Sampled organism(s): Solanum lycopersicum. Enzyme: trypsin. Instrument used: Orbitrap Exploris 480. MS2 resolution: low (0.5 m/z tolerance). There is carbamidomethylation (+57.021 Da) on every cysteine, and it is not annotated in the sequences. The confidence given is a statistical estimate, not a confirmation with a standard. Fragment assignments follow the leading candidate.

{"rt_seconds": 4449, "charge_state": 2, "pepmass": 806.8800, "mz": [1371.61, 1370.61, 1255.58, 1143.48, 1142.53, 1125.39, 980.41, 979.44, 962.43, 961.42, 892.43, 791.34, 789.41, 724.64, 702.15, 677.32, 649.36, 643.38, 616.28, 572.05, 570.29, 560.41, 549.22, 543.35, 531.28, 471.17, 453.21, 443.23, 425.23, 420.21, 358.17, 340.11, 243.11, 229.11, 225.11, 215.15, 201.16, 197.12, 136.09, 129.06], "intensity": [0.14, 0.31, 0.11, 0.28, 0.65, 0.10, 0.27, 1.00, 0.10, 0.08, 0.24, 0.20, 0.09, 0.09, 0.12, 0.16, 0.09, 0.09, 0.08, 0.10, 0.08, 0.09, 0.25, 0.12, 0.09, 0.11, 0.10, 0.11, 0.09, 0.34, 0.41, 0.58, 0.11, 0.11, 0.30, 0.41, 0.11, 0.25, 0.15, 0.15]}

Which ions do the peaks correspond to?
129.06 → y1-H2O
136.09 → immonium Y
215.15 → a2
225.11 → b2-H2O
243.11 → b2
340.11 → b3-H2O
358.17 → b3
420.21 → y3
443.23 → a4
453.21 → b4-H2O
471.17 → b4
531.28 → y4-H2O
549.22 → y4
572.05 → y9++
616.28 → b5-H2O
677.32 → y5
791.34 → y6
892.43 → y7
961.42 → y8-H2O
962.43 → y8-NH3
979.44 → y8
980.41 → y8 isotope
1125.39 → y9-NH3
1142.53 → y9
1143.48 → y9 isotope
1255.58 → y10
1370.61 → y11
1371.61 → y11 isotope

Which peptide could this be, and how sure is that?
{"EIDLYSTNQECIK": "99%"}

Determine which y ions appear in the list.
y3, y4, y5, y6, y7, y8, y9, y10 and y11.

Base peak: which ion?
The signal at m/z 979.44 corresponds to y8, namely the last 8 residues (STNQECIK), charge 1+.

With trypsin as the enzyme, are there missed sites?
No missed sites.

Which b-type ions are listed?
b2, b3 and b4.